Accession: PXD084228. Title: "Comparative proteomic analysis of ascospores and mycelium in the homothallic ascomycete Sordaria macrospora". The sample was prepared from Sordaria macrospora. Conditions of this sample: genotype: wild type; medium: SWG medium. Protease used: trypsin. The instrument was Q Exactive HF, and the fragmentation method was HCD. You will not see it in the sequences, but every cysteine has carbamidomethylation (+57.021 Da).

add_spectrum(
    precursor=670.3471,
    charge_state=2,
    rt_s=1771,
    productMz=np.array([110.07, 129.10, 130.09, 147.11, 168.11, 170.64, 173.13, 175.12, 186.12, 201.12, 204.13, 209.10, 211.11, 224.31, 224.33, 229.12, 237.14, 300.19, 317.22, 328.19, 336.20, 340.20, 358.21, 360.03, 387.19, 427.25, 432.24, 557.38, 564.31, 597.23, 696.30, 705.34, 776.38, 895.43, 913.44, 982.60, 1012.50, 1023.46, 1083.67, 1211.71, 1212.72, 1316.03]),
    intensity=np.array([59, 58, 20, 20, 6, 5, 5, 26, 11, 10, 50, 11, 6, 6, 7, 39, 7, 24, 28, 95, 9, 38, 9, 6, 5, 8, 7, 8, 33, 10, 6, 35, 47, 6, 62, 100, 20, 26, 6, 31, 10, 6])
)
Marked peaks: 110.07 -> imm. H; 129.10 -> y1-H2O; 130.09 -> y1-NH3; 147.11 -> y1; 186.12 -> y2-H2O; 201.12 -> a2; 204.13 -> y2; 209.10 -> internal HA; 211.11 -> b2-H2O; 229.12 -> b2; 237.14 -> internal VH; 300.19 -> a3; 317.22 -> y3; 328.19 -> b3; 336.20 -> internal VVH; 427.25 -> b4; 432.24 -> y4; 564.31 -> b5; 705.34 -> y7; 776.38 -> y8; 895.43 -> y9-H2O; 913.44 -> y9; 1012.50 -> y10; 1023.46 -> b10
Best candidate: [Formyl]-TVVVHAGTDDLGK
Match confidence: high
Modifications: formylation on the N-terminus
Calculated mass: 1338.6779 Da
Explained intensity: 71%
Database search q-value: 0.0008